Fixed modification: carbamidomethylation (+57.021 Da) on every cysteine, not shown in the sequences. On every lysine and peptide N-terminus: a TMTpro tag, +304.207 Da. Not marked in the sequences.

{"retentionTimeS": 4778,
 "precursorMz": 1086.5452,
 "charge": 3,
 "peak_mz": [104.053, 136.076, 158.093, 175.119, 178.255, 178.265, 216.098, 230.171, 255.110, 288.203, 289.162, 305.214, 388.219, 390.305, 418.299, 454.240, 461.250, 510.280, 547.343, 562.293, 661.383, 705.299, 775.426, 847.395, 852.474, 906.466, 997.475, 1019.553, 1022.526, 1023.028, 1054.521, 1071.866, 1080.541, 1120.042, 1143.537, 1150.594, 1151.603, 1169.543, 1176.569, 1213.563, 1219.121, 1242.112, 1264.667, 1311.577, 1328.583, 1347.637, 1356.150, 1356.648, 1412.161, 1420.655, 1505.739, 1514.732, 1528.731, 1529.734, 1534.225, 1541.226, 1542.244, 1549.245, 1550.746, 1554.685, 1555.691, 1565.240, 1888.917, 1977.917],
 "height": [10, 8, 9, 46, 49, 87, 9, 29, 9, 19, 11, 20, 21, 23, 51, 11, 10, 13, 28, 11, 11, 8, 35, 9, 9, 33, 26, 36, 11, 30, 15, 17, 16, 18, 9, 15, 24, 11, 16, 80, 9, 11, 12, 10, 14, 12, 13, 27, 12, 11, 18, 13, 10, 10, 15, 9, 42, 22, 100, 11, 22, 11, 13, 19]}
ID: unidentified
Observed mass: 3256.614 Da

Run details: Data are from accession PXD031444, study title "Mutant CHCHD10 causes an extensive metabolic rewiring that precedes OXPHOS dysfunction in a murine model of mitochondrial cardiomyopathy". Material from Mus musculus was analysed. The sample: material: heart. Protease for the digest: trypsin. Note that the data were acquired on Orbitrap Fusion Lumos with HCD fragmentation.